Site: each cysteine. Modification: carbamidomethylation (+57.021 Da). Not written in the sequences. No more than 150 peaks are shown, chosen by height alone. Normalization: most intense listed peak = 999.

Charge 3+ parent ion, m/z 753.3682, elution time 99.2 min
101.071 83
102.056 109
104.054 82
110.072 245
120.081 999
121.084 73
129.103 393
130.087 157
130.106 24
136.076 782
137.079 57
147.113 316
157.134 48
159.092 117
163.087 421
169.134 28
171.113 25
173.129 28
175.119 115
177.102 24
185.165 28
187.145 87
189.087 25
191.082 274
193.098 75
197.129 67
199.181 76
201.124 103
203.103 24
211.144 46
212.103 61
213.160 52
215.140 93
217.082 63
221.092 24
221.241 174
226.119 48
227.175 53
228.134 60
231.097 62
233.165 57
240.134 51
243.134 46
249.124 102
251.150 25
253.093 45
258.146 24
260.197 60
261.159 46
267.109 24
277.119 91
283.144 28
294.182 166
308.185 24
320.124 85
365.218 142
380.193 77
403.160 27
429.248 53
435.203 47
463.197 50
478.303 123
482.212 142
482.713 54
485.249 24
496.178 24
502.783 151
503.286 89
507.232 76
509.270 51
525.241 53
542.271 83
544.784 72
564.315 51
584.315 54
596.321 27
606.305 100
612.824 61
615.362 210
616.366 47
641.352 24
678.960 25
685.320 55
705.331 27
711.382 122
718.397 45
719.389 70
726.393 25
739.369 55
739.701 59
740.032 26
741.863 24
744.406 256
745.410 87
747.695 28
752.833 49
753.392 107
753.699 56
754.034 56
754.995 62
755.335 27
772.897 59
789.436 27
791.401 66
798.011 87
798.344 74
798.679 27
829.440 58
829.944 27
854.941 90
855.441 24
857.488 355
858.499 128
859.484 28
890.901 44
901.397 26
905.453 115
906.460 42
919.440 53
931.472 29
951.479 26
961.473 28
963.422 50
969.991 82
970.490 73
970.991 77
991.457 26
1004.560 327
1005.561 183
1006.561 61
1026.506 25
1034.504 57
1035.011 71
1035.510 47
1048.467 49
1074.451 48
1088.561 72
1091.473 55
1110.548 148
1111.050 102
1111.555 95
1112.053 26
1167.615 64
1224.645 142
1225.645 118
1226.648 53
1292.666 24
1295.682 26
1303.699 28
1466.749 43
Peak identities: 147.113 y1 +K, 294.182 y2 +F, 365.218 y3 +A, 478.303 y4 +L, 615.362 y5 +H, 308.185 y5++, 744.406 y6 +E, 857.488 y7 +L, 429.248 y7++, 1004.560 y8 +F, 502.783 y8++, 1167.615 y9 +Y, 584.315 y9++, 1224.645 y10 +G, 612.824 y10++, 1295.682 y11 +A, 1466.749 y13 +NG, 854.941 y15++ +KN, 969.991 y17++ +TE, 1034.504 y18++ +E, 191.082 b1 +(carb)-F, 320.124 b2 +E, 963.422 b8, 482.212 b8++, 1091.473 b10 +AG, 890.901 b15++, 129.103 y1-H2O, 130.087 y1-NH3, 726.393 y6-H2O, 961.473 y17-NH3++, 403.160 b3-H2O, 1074.451 b10-NH3, 163.087 a1, 747.695 p-NH3+++, 193.098 internal GY-CO, 203.103 internal ET-CO, 215.140 internal LE-CO, 221.092 internal GY, 231.097 internal ET, 233.165 internal FL-CO, 240.134 internal EK-H2O, 243.134 internal LE, 251.150 internal HL, 258.146 internal EK, 261.159 internal FL, 267.109 internal EH, 380.193 internal LEH, 102.056 immonium E, 110.072 immonium H, 120.081 immonium F, 136.076 immonium Y, 121.084 immonium F iso1, 130.106 y1-H2O iso1, 137.079 immonium Y iso1, 482.713 b8++ iso1, 503.286 y8++ iso1, 616.366 y5 iso1, 745.410 y6 iso1, 855.441 y15++ iso1, 858.499 y7 iso1, 970.490 y17++ iso1, 970.991 y17++ iso2, 1005.561 y8 iso1, 1006.561 y8 iso2, 1035.011 y18++ iso1, 1035.510 y18++ iso2, 1225.645 y10 iso1, 1226.648 y10 iso2
First choice: (carb)-FETEKNNGAGYFLEHLAFK, secure
Molecular formula: C104H148N26O31
Calculated mass: 2257.0804 Da
Precursor error: +1.1 ppm
Intensity explained: 65%
Cleavages seen: 15 of 18
Protein's organism: Homo sapiens
Stretches of unproven order: T3-E4, K5-N6, N7-G8

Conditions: Organism of origin: Homo sapiens. Experimental condition: material: bladder tissue; method: LC-MS/MS, Q Exactive HF. The enzyme used for digestion was trypsin. Dissociation method: HCD.